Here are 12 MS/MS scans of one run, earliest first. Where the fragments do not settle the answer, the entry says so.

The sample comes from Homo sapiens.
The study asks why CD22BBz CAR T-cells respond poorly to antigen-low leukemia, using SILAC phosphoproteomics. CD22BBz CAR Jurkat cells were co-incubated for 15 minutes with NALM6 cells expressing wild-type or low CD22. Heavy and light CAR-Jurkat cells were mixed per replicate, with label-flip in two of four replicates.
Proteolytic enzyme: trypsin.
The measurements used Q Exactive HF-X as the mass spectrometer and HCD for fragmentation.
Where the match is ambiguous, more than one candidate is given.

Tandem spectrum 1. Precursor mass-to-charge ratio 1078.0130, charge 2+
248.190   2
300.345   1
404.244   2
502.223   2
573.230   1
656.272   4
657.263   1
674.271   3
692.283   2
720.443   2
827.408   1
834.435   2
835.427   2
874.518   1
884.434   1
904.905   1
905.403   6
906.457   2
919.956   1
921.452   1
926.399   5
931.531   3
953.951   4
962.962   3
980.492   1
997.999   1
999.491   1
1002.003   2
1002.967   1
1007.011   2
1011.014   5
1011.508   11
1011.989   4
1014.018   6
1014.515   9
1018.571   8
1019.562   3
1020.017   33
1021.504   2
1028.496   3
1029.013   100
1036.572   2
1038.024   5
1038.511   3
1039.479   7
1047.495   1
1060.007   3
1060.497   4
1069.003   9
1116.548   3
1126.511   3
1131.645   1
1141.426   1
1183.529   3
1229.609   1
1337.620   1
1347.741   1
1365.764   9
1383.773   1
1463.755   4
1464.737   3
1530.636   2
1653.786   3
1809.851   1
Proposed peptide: SGTGSGGSTPHISGPGPGR[Label:13C(6)]PSS[Phospho]K[Label:2H(4)]
Confidence: 50%
Runners-up: SGTGSGGSTPHISGPGPGR[Label:13C(6)]PS[Phospho]SK[Label:2H(4)] (confidence 40%)
What each peak is for the leading candidate: 404.244 = y4-H3PO4+ | 502.223 = y4+ | 573.230 = b8-H2O+ | 674.271 = b9-H2O+ | 692.283 = b9+ | 720.443 = y7-H3PO4+ | 827.408 = b19++ | 834.435 = y18-H3PO4++ | 874.518 = y9-H3PO4+ | 906.457 = y20-H3PO4++ | 926.399 = b11+ | 931.531 = y10-H3PO4+ | 953.951 = b22-H3PO4++ | 1011.508 = y10-H2O+ | 1018.571 = y11-H3PO4+ | 1029.013 = prec-H3PO4++ | 1039.479 = b12+ | 1069.003 = prec-H2O++ | 1116.548 = y11+ | 1126.511 = b13+ | 1131.645 = y12-H3PO4+ | 1183.529 = b14+ | 1229.609 = y12+ | 1337.620 = b16+ | 1365.764 = y14-H3PO4+ | 1463.755 = y14+ | 1653.786 = b19+

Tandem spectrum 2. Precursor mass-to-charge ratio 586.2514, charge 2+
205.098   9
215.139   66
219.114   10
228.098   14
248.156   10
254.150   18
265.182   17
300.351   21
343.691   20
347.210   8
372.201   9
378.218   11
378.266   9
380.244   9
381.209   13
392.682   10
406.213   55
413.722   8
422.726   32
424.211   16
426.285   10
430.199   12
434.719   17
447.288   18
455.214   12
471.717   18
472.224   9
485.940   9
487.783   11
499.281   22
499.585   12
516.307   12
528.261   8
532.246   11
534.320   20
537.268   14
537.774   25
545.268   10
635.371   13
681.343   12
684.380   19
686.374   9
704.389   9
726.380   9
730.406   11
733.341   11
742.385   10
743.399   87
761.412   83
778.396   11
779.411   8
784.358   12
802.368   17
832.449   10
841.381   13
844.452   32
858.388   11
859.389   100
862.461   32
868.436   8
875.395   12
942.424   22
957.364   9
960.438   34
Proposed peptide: LTGS[Phospho]TSS[Phospho]LNK[Label:2H(4)]
Confidence: 90%
Runners-up: LTGS[Phospho]TS[Phospho]SLNK[Label:2H(4)] (confidence 10%)
Backbone bonds with an ion: 5 of 9
Order not fixed by the main ion series: L1-T2, G3-S4, T5-S6, N9-K10
What each peak is for the leading candidate: 215.139 = b2+ | 248.156 = y2-NH3+ | 254.150 = b3-H2O+ | 265.182 = y2+ | 378.266 = y3+ | 430.199 = y8-H3PO4++ | 447.288 = y4-H3PO4+ | 534.320 = y5-H3PO4+ | 537.268 = prec-H3PO4++ | 545.268 = y4+ | 635.371 = y6-H3PO4+ | 733.341 = y6+ | 802.368 = y7-H3PO4+ | 859.389 = y8-H3PO4+ | 957.364 = y8+ | 960.438 = y9-H3PO4+

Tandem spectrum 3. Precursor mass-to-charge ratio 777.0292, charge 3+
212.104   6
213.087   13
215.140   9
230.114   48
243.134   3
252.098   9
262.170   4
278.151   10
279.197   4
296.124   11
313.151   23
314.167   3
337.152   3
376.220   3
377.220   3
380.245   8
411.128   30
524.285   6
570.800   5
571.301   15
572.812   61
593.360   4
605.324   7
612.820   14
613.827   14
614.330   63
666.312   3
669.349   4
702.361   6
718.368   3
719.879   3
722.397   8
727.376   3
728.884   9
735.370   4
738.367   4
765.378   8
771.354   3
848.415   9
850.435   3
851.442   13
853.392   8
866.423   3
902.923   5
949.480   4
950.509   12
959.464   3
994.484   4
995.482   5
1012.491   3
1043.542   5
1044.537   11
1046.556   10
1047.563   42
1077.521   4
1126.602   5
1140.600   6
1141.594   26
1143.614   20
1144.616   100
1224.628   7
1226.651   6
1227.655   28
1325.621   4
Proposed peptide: EIAIVHS[Phospho]DAEK[Label:2H(4)]EQEEEEQK[Label:2H(4)]
Confidence: 55%
Runners-up: -
What each peak is: 215.140 = a2+ | 243.134 = b2+ | 262.170 = y2-NH3+ | 279.197 = y2+ | 314.167 = b3+ | 666.312 = y5+ | 771.354 = prec-NH3+++ | 853.392 = y14-H3PO4++ | 902.923 = y15-H3PO4++ | 959.464 = y16-H3PO4++

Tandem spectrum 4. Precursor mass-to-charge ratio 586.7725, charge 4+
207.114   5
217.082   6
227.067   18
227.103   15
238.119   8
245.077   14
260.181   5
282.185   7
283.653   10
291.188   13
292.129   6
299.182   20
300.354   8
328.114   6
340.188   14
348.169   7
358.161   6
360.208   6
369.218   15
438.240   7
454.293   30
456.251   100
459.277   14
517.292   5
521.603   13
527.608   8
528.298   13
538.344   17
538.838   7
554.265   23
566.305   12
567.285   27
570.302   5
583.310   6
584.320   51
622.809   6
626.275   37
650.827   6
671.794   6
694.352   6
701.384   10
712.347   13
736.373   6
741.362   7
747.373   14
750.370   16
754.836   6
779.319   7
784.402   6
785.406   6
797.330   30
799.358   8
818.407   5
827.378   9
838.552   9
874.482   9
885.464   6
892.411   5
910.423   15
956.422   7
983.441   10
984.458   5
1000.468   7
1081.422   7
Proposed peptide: R[Label:13C(6)]QS[Phospho]VS[Phospho]PPYK[Label:2H(4)]EPSAYQSSTR[Label:13C(6)]
Confidence: 99%
Runners-up: -
Backbone bonds with an ion: 8 of 18
Order not fixed by the main ion series: R1-Q2, S3-Y8, K9-E10, P11-S12, Y14-Q15, T18-R19
What each peak is: 227.103 = EP internal | 282.185 = y2+ | 283.653 = y5-H2O++ | 291.188 = b2+ | 292.129 = YQ internal | 360.208 = b3-H3PO4+ | 369.218 = y3+ | 438.240 = y4-H2O+ | 456.251 = y4+ | 459.277 = b4-H3PO4+ | 566.305 = y5-H2O+ | 567.285 = y5-NH3+ | 622.809 = b10-H3PO4++ | 626.275 = b5-H3PO4+ | 671.794 = b10++ | 747.373 = y6+ | 750.370 = b13-H3PO4++ | 754.836 = b12-H2O++ | 799.358 = b13++ | 818.407 = y7+ | 983.441 = b8-H3PO4+ | 1081.422 = b8+

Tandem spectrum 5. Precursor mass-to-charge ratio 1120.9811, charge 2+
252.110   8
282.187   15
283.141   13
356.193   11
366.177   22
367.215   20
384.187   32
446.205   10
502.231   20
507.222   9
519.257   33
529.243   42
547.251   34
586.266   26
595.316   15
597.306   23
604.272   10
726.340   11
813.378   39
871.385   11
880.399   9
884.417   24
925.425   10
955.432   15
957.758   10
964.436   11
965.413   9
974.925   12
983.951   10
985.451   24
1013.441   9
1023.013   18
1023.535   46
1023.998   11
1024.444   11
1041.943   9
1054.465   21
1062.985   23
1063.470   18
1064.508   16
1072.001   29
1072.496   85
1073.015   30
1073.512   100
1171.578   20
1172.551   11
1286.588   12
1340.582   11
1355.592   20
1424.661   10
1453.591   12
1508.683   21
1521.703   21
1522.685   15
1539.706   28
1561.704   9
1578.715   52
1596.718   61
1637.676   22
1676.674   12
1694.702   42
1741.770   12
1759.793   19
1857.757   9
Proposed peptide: TGGPAYGPSS[Phospho]DVSTASETESEK[Label:2H(4)]
Confidence: 85%
Runners-up: TGGPAYGPS[Phospho]SDVSTASETESEK[Label:2H(4)] (confidence 5%)
Backbone bonds with an ion: 15 of 21
Order not fixed by the main ion series: T1-G2, P4-A5, P8-S9, T18-E19, S20-K22
What each peak is for the leading candidate: 283.141 = GGPA internal | 356.193 = a5+ | 366.177 = b5-H2O+ | 367.215 = y3+ | 384.187 = b5+ | 519.257 = a6+ | 529.243 = b6-H2O+ | 547.251 = b6+ | 586.266 = b7-H2O+ | 597.306 = y5+ | 604.272 = b7+ | 726.340 = y6+ | 813.378 = y7+ | 880.399 = y17-H3PO4++ | 884.417 = y8+ | 964.436 = y19-H3PO4++ | 985.451 = y9+ | 1013.441 = y19++ | 1041.943 = y20++ | 1072.001 = prec-H3PO4++ | 1072.496 = y10+ | 1171.578 = y11+ | 1286.588 = y12+ | 1355.592 = y13-H3PO4+ | 1453.591 = y13+ | 1539.706 = y15-H3PO4+ | 1596.718 = y16-H3PO4+ | 1637.676 = y15+ | 1676.674 = y16-H2O+ | 1694.702 = y16+ | 1759.793 = y17-H3PO4+ | 1857.757 = y17+

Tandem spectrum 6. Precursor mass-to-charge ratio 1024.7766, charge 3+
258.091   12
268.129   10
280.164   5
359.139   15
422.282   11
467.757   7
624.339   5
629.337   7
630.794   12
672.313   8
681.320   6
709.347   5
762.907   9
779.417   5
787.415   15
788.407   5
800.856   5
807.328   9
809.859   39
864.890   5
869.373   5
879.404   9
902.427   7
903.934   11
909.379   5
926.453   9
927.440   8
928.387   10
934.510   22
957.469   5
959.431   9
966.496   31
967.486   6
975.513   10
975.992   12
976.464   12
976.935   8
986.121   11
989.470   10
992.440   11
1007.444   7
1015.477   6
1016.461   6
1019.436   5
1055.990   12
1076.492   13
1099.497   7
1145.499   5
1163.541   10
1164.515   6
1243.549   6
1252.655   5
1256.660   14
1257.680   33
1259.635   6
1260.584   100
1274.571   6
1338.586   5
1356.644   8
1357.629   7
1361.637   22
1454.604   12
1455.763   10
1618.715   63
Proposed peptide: M[Oxidation]K[Label:2H(4)]S[Phospho]SSSVTTSETQPC[Carbamidomethyl]TPSSSDYSDLQR[Label:13C(6)]
Confidence: 30%
Runners-up: M[Oxidation]K[Label:2H(4)]SS[Phospho]SSVTTSETQPC[Carbamidomethyl]TPSSSDYSDLQR[Label:13C(6)] (confidence 25%); M[Oxidation]K[Label:2H(4)]SSS[Phospho]SVTTSETQPC[Carbamidomethyl]TPSSSDYSDLQR[Label:13C(6)] (confidence 20%); M[Oxidation]K[Label:2H(4)]SSSS[Phospho]VTTSETQPC[Carbamidomethyl]TPSSSDYSDLQR[Label:13C(6)] (confidence 10%)
What each peak is for the leading candidate: 258.091 = PC[Carbamidomethyl] internal | 280.164 = b2+ | 359.139 = PC[Carbamidomethyl]T internal | 422.282 = y3+ | 624.339 = y5+ | 630.794 = y11++ | 672.313 = y12-H2O++ | 681.320 = y12++ | 709.347 = b7-H3PO4+ | 787.415 = y6+ | 800.856 = y14-H2O++ | 807.328 = b7+ | 809.859 = y14++ | 864.890 = y15-H2O++ | 902.427 = y7+ | 989.470 = y8+ | 1076.492 = y9+ | 1145.499 = y10-H2O+ | 1163.541 = y10+ | 1243.549 = y11-NH3+ | 1260.584 = y11+ | 1356.644 = b13-H3PO4+ | 1361.637 = y12+ | 1454.604 = b13+ | 1618.715 = y14+

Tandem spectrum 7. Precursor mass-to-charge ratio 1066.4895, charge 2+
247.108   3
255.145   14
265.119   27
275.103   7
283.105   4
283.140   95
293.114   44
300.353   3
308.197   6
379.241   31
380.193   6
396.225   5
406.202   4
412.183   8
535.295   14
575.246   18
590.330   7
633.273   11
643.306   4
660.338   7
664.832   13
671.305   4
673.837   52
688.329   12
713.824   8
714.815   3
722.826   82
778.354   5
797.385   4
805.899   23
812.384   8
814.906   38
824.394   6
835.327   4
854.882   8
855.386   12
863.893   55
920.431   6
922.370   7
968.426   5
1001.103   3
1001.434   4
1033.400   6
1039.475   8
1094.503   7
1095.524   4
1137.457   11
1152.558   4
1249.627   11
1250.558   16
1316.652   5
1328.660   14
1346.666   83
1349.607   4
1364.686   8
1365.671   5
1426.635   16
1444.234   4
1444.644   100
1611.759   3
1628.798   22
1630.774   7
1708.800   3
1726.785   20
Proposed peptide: EYIPGQPPLSQSSDSS[Phospho]PTR[Label:13C(6)]
Confidence: 80%
Runners-up: EYIPGQPPLSQSSDS[Phospho]SPTR[Label:13C(6)] (confidence 20%)
What each peak is for the leading candidate: 265.119 = a2+ | 275.103 = b2-H2O+ | 283.140 = PGQ internal | 293.114 = b2+ | 308.197 = PPL internal | 379.241 = y3+ | 380.193 = PGQP internal | 396.225 = IPGQ internal | 406.202 = b3+ | 535.295 = y5-H3PO4+ | 590.330 = PGQPPL internal | 633.273 = y5+ | 660.338 = a6+ | 671.305 = b6-NH3+ | 673.837 = y13-H3PO4++ | 688.329 = b6+ | 713.824 = y13-H2O++ | 722.826 = y13++ | 778.354 = y14-NH3++ | 814.906 = y16-H3PO4++ | 824.394 = y8-H3PO4+ | 835.327 = y7+ | 854.882 = y16-H2O++ | 855.386 = y16-NH3++ | 863.893 = y16++ | 920.431 = y17++ | 922.370 = y8+ | 1033.400 = y9-NH3+ | 1039.475 = y10-H3PO4+ | 1137.457 = y10+ | 1152.558 = y11-H3PO4+ | 1249.627 = y12-H3PO4+ | 1250.558 = y11+ | 1346.666 = y13-H3PO4+ | 1426.635 = y13-H2O+ | 1444.644 = y13+ | 1628.798 = y16-H3PO4+ | 1726.785 = y16+

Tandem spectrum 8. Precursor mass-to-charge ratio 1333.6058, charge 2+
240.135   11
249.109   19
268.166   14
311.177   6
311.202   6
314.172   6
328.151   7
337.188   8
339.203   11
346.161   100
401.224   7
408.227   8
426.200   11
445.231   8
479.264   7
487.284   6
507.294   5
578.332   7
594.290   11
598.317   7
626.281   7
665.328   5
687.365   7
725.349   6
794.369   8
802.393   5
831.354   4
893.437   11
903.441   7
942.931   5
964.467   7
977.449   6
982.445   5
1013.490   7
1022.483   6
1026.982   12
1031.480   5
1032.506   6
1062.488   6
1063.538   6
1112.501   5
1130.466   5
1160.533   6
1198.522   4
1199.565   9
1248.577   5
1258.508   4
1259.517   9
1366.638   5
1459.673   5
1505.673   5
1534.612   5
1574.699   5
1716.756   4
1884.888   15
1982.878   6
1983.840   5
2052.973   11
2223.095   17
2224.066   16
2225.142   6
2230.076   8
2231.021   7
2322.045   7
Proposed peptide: VAPAPAAADAEVEQTDAES[Phospho]K[Label:2H(4)]DAVPTE
Confidence: 85%
Runners-up: -
Backbone bonds with an ion: 9 of 25
Order not fixed by the main ion series: V1-P3, P5-A6, A8-E11, E13-A22, T25-E26
What each peak is: 240.135 = APA internal | 249.109 = y2+ | 268.166 = b3+ | 328.151 = y3-H2O+ | 337.188 = APAP internal | 339.203 = b4+ | 346.161 = y3+ | 408.227 = PAPAA internal | 426.200 = PAAAD internal | 445.231 = y4+ | 479.264 = PAPAAA internal | 507.294 = b6+ | 578.332 = b7+ | 964.467 = b11+ | 1026.982 = b21-H3PO4++ | 1031.480 = y20-H3PO4++ | 1032.506 = y10-H3PO4+ | 1063.538 = b12+ | 1199.565 = y24-H3PO4++ | 2052.973 = b21-H3PO4+ | 2223.095 = b23-H3PO4+

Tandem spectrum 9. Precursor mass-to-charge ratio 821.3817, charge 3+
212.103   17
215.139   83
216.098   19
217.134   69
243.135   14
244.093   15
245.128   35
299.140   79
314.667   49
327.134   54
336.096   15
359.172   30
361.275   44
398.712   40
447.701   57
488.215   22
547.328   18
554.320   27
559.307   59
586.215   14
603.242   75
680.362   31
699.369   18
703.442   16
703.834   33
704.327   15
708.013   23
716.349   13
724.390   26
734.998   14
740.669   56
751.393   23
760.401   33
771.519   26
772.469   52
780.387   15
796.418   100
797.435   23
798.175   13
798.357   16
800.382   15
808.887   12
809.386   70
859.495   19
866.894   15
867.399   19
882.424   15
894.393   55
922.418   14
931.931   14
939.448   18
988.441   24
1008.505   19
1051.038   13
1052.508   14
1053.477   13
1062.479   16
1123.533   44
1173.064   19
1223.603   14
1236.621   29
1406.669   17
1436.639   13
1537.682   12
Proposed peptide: EIPFNEDPNPNTHSS[Phospho]GPSTPLK[Label:2H(4)]
Confidence: 40%
Runners-up: EIPFNEDPNPNTHS[Phospho]SGPSTPLK[Label:2H(4)] (confidence 40%)
What each peak is for the leading candidate: 215.139 = a2+ | 243.135 = b2+ | 359.172 = PFN internal | 361.275 = y3+ | 488.215 = PFNE internal | 603.242 = PFNED internal | 703.834 = y13++ | 740.669 = y20+++ | 760.401 = y15-H3PO4++ | 800.382 = y15-H2O++ | 809.386 = y15++ | 859.495 = y9-H3PO4+ | 866.894 = y16++ | 867.399 = y16++ isotope | 882.424 = y17-H3PO4++ | 922.418 = y17-H2O++ | 939.448 = y9-H2O+ | 988.441 = y18++ | 1053.477 = y19-NH3++ | 1406.669 = y13+

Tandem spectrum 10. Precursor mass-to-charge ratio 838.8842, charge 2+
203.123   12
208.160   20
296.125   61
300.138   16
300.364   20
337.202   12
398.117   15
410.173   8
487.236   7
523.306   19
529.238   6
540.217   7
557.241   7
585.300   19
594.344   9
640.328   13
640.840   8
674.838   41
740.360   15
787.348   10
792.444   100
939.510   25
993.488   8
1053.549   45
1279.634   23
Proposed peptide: VMS[Phospho]PENFPTASVEGK[Label:2H(4)]
Confidence: 99%
Runners-up: -
Backbone bonds with an ion: 8 of 14
Order not fixed by the main ion series: V1-S3, P4-E5, P8-T9, S11-V12, G14-K15
What each peak is: 203.123 = a2+ | 208.160 = y2+ | 300.138 = b3-H3PO4+ | 337.202 = y3+ | 398.117 = b3+ | 523.306 = y5+ | 594.344 = y6+ | 640.328 = y12++ | 674.838 = y13-H3PO4++ | 740.360 = y14-H3PO4++ | 787.348 = b7-H3PO4+ | 792.444 = y8+ | 939.510 = y9+ | 1053.549 = y10+ | 1279.634 = y12+

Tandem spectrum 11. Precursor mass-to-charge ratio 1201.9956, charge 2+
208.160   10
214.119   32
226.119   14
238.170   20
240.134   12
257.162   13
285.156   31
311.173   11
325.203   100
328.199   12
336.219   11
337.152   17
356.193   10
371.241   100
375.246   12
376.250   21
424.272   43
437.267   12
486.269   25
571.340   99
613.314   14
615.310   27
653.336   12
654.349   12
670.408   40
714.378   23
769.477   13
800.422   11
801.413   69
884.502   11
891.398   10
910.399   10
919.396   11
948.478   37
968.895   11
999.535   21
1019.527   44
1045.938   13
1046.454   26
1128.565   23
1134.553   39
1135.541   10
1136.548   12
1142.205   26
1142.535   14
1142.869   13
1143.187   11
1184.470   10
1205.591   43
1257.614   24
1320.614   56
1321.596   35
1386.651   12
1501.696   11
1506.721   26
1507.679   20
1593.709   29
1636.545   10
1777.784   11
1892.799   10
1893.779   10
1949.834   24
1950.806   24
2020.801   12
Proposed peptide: AAAAAGDS[Phospho]DSWDADAFSVEDPVR
Confidence: 90%
Runners-up: AAAAAGDSDS[Phospho]WDADAFSVEDPVR (confidence 5%)
Backbone bonds with an ion: 14 of 22
Order not fixed by the main ion series: G6-D9, S10-W11, P21-R23
What each peak is for the leading candidate: 214.119 = b3+ | 257.162 = y2-NH3+ | 285.156 = b4+ | 328.199 = a5+ | 356.193 = b5+ | 371.241 = y3+ | 486.269 = y4+ | 615.310 = y5+ | 714.378 = y6+ | 801.413 = y7+ | 948.478 = y8+ | 1019.527 = y9+ | 1046.454 = y20-H3PO4++ | 1134.553 = y10+ | 1205.591 = y11+ | 1320.614 = y12+ | 1593.709 = y14+ | 1777.784 = y16-H3PO4+ | 1892.799 = y17-H3PO4+ | 1949.834 = y18-H3PO4+

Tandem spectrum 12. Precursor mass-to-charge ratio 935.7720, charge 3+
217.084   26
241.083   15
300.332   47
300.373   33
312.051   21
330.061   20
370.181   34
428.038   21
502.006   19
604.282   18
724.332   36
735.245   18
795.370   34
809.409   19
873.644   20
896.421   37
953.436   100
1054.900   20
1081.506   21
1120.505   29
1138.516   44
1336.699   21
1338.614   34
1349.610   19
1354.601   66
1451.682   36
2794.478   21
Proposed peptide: LTVENS[Phospho]PK[Label:2H(4)]QEAGISEGQGTAGEEEEK[Label:2H(4)]
Confidence: 75%
Runners-up: LT[Phospho]VENSPK[Label:2H(4)]QEAGISEGQGTAGEEEEK[Label:2H(4)] (confidence 10%)
What each peak is for the leading candidate: 217.084 = SE internal | 724.332 = y6+ | 795.370 = y7+ | 896.421 = y8+ | 953.436 = y9+ | 1081.506 = b9+ | 1120.505 = y11-H2O+ | 1138.516 = y11+ | 1338.614 = b12+ | 1354.601 = y13+ | 1451.682 = b13+